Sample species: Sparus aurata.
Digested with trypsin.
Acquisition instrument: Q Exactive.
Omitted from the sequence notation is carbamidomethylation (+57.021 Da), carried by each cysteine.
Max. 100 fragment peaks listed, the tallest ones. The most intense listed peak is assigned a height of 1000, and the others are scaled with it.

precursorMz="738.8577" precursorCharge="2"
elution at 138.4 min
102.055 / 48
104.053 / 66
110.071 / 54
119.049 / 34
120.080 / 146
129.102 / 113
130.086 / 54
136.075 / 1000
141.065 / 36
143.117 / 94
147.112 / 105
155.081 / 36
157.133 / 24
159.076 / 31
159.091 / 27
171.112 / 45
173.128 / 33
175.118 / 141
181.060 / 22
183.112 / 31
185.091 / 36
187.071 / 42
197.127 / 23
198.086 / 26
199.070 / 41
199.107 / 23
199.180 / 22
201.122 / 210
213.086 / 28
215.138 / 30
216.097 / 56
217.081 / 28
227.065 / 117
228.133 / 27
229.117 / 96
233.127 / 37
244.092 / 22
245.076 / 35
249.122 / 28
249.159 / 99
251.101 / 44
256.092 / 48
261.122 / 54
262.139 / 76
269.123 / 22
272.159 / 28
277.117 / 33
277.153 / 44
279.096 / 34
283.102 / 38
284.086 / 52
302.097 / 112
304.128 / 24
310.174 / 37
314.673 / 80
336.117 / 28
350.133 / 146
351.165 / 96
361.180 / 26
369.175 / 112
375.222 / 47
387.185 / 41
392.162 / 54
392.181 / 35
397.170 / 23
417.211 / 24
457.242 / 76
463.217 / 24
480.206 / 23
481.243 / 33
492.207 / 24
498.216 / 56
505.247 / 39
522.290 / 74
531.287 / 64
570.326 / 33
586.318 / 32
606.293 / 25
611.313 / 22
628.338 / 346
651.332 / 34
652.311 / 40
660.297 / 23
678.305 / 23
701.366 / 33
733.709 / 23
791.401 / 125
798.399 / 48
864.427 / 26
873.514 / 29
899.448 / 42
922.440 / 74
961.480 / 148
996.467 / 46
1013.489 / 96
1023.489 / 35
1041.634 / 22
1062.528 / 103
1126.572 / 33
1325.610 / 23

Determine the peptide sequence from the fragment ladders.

Precursor record: m/z 738.8577 | charge 2+ | neutral mass 1475.701 Da.

Take water plus a proton (19.018) as the start and read the y series from the C-terminus:
y1 147.112: +128.094 = K
y2 310.174: +163.062 = Y
y3 457.242: +147.068 = F
y4 570.326: +113.084 = L/I
y5 701.366: +131.040 = M
y6 864.427: +163.061 = Y
y7 961.480: +97.053 = P
y8 1062.528: +101.048 = T
Last y ion to MH+: 414.18 = a stretch that the mass alone does not identify

b ladder (N-terminus first), start = proton (1.007):
b2 245.076: +244.069 = perhaps D + E, or M(+15.99) + P (order unknown)
b3 302.097: +57.021 = G

Between the cleavages of b 302.097 and y 1062.528, by the precursor mass: 113.09 = L/I

Partial sequence: [gap 244.069]GLTPYMLFYK. I and L are not distinguished.

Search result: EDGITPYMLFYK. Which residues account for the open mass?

ED weighs 244.070, for the gap of 244.069.
Total: 1475.701 Da calculated, 1475.701 Da from the precursor.

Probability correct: 0.99
Ion assignments: 102.06 -> a1; 104.05 -> imm(M); 120.08 -> imm(F); 129.10 -> y1-H2O; 130.09 -> y1-NH3; 136.08 -> imm(Y); 147.11 -> y1; 217.08 -> a2; 227.07 -> b2-H2O; 245.08 -> b2; 272.16 -> int. GIT; 284.09 -> b3-H2O; 302.10 -> b3; 310.17 -> y2; 387.19 -> int. DGIT; 392.16 -> int. PYM; 397.17 -> b4-H2O; 457.24 -> y3; 481.24 -> y7++; 498.22 -> b5-H2O; 505.25 -> int. PYML; 570.33 -> y4; 652.31 -> int. PYMLF; 701.37 -> y5; 864.43 -> y6; 961.48 -> y7; 1062.53 -> y8